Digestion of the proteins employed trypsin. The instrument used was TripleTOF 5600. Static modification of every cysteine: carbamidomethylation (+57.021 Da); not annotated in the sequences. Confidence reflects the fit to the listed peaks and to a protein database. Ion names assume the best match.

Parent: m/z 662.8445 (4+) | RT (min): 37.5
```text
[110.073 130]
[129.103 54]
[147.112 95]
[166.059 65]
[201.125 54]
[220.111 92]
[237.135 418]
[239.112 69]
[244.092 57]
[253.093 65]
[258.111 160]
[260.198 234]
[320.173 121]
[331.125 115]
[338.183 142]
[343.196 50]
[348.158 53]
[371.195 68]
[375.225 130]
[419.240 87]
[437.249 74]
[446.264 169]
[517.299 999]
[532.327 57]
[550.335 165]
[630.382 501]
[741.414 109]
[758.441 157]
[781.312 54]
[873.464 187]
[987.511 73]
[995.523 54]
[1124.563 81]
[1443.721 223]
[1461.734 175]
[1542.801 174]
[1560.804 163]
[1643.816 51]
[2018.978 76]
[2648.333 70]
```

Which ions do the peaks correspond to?
| m/z | ion |
|---|---|
| 147.112 | y1 |
| 260.198 | y2 |
| 375.225 | y3 |
| 446.264 | y4 |
| 517.299 | y5 |
| 630.382 | y6 |
| 758.441 | y7 |
| 873.464 | y8 |
| 987.511 | y9 |
| 237.135 | b2 |
| 338.183 | b3 |
| 437.249 | b4 |
| 550.335 | b5 |
| 1461.734 | b13 |
| 1560.804 | b14 |
| 2018.978 | b18 |
| 129.103 | y1-H2O |
| 741.414 | y7-NH3 |
| 320.173 | b3-H2O |
| 419.240 | b4-H2O |
| 532.327 | b5-H2O |
| 1443.721 | b13-H2O |
| 1542.801 | b14-H2O |
| 201.125 | int. TV |
| 239.112 | int. HT |
| 244.092 | int. DQ |
| 253.093 | int. HD |
| 258.111 | int. AAD |
| 331.125 | int. TND |
| 371.195 | int. IAAD |
| 110.073 | immonium H |

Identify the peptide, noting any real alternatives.
VHTVLISTQHDETVTNDQIAADLK
Match probability: 99%

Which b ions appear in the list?
b2, b3, b4, b5, b13, b14 and b18.